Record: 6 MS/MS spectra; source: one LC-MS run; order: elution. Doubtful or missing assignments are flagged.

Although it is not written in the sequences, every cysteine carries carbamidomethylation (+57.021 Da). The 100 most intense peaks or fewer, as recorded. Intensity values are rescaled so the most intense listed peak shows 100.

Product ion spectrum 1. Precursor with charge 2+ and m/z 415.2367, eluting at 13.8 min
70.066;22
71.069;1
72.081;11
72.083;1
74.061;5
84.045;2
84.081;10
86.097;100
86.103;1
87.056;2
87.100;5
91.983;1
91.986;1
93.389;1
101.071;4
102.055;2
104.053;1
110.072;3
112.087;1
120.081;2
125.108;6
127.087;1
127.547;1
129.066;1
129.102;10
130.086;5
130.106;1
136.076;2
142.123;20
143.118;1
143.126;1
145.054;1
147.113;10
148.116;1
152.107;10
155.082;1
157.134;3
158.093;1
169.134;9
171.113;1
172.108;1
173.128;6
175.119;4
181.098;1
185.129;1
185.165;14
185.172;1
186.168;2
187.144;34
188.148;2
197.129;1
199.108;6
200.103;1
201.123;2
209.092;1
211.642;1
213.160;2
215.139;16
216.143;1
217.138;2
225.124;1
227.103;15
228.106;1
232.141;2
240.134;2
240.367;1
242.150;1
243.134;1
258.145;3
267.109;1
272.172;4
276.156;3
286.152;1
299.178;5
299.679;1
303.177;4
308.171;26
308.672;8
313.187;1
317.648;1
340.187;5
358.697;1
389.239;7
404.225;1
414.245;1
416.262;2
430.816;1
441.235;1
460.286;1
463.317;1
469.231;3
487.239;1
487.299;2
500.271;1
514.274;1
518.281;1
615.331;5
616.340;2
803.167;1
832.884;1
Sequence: LTPELEK
Estimated probability: 85%
Ions assigned:
  70.066 P immonium
  71.069 P immonium isotope
  74.061 T immonium
  84.045 E-H2O immonium
  84.081 K-NH3 immonium
  86.097 L/I immonium
  87.100 L/I immonium isotope
  102.055 E immonium
  129.102 y1-H2O
  130.086 y1-NH3
  130.106 y1-H2O isotope
  147.113 y1
  148.116 y1 isotope
  171.113 internal-TP-CO
  181.098 internal-TP-H2O
  187.144 a2
  188.148 a2 isotope
  197.129 b2-H2O
  199.108 internal-TP
  209.092 internal-PE-H2O
  215.139 b2
  216.143 b2 isotope
  225.124 internal-EL-H2O
  227.103 internal-PE
  228.106 internal-PE isotope
  243.134 internal-EL
  258.145 y2-H2O
  276.156 y2
  308.171 y5++
  308.672 y5++ isotope
  340.187 internal-PEL
  358.697 y6++
  389.239 y3
  441.235 b4
  469.231 internal-PELE
  500.271 y4-H2O
  518.281 y4
  615.331 y5
  616.340 y5 isotope

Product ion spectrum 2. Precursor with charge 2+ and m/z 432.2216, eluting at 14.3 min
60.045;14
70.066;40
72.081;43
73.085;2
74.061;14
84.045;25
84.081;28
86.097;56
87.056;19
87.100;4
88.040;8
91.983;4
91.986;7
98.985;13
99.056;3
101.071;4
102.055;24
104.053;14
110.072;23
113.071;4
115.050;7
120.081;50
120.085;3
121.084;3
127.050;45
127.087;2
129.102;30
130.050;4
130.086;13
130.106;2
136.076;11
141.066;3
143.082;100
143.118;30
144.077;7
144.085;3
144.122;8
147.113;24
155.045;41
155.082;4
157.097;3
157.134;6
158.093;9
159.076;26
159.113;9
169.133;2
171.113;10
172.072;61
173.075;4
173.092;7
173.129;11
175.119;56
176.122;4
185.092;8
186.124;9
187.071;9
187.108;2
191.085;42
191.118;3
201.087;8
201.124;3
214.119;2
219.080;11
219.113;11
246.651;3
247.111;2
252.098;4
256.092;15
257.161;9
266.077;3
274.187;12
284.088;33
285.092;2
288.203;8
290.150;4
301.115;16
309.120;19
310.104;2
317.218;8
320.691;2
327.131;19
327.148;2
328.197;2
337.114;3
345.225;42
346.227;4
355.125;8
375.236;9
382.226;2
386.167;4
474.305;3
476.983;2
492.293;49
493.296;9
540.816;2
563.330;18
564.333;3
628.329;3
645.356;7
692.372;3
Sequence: GNEAFAVR
Estimated probability: 95%
Ions assigned:
  72.081 V immonium
  73.085 V immonium isotope
  84.045 E-H2O immonium
  87.056 N immonium
  102.055 E immonium
  120.081 F immonium
  121.084 F immonium isotope
  144.077 a2
  155.045 b2-NH3
  158.093 y1-NH3
  172.072 b2
  173.075 b2 isotope
  175.119 y1
  176.122 y1 isotope
  246.651 y4++
  257.161 y2-NH3
  274.187 y2
  284.088 b3-NH3
  285.092 b3-NH3 isotope
  290.150 internal-AFA
  301.115 b3
  328.197 y3-NH3
  345.225 y3
  346.227 y3 isotope
  355.125 b4-NH3
  492.293 y4
  493.296 y4 isotope
  563.330 y5
  564.333 y5 isotope
  692.372 y6

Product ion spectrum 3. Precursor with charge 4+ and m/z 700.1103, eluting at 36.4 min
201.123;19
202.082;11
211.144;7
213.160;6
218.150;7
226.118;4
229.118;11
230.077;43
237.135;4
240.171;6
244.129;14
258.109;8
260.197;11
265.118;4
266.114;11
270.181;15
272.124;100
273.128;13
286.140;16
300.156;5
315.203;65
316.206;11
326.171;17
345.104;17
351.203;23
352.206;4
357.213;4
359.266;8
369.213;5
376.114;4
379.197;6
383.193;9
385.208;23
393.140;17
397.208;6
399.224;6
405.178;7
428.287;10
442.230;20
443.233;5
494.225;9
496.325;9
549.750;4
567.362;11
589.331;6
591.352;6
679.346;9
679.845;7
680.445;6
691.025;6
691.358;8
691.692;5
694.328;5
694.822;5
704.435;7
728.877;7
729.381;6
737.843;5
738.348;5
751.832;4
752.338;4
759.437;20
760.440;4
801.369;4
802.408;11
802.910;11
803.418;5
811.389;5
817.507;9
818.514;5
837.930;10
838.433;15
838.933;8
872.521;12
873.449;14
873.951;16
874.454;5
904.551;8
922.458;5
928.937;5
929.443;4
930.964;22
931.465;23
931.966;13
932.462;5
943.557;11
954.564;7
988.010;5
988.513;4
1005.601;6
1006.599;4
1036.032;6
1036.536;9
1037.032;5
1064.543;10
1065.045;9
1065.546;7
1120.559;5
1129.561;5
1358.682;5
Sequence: no reliable match

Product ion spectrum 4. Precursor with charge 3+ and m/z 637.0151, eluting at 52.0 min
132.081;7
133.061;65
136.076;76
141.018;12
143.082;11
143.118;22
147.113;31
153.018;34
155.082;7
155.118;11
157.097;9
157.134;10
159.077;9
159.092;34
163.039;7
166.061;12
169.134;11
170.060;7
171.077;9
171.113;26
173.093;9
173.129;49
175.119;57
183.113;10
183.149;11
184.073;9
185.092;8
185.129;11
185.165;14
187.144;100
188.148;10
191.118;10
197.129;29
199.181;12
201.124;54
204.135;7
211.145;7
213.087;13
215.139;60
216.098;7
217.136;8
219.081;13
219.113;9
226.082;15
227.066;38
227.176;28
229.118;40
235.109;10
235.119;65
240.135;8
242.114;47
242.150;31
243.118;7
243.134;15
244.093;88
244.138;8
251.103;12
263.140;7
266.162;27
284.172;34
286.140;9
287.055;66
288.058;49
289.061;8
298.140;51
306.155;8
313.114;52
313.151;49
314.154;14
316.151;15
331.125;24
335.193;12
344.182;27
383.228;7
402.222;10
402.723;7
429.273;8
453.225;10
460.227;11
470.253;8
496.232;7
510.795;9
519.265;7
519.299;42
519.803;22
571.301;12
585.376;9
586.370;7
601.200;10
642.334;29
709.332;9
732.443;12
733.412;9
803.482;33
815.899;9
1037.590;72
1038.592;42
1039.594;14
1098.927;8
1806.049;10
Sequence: DQSILDSIPHAFPSLLR
Estimated probability: 95%
Ions assigned:
  175.119 y1
  216.098 a2
  226.082 b2-H2O
  227.066 b2-NH3
  244.093 b2
  298.140 internal-LDS-H2O
  306.155 internal-PHA
  313.114 b3-H2O
  316.151 internal-LDS
  331.125 b3
  453.225 internal-PHAF
  519.299 y9++
  519.803 y9++ isotope
  585.376 y5
  732.443 y6
  733.412 y13++
  803.482 y7
  1037.590 y9
  1038.592 y9 isotope
  1039.594 y9 2nd isotope

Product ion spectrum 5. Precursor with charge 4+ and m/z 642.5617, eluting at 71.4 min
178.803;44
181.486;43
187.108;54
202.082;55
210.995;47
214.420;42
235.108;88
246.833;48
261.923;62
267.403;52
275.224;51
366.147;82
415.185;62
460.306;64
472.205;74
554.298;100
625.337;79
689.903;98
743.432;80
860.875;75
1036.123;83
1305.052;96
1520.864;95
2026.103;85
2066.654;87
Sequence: none found

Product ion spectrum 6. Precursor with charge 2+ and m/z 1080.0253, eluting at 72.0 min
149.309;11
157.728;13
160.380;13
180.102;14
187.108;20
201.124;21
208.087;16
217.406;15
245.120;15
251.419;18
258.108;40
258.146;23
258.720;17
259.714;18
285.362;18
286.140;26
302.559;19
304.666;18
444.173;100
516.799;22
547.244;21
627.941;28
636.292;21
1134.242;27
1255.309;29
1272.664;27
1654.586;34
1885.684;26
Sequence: unknown

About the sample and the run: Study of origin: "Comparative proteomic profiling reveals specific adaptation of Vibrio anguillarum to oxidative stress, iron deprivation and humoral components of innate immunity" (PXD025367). Sample organism: Vibrio anguillarum. The study examines how the fish pathogen Vibrio anguillarum adapts its proteome to conditions mimicking vibriosis: growth phase, oxidative stress, iron limitation and exposure to salmon serum (complement). Cell pellets and secretomes were profiled by label-free proteomics. The sample was digested using trypsin. Spectra were acquired by HCD fragmentation; the instrument was Q Exactive.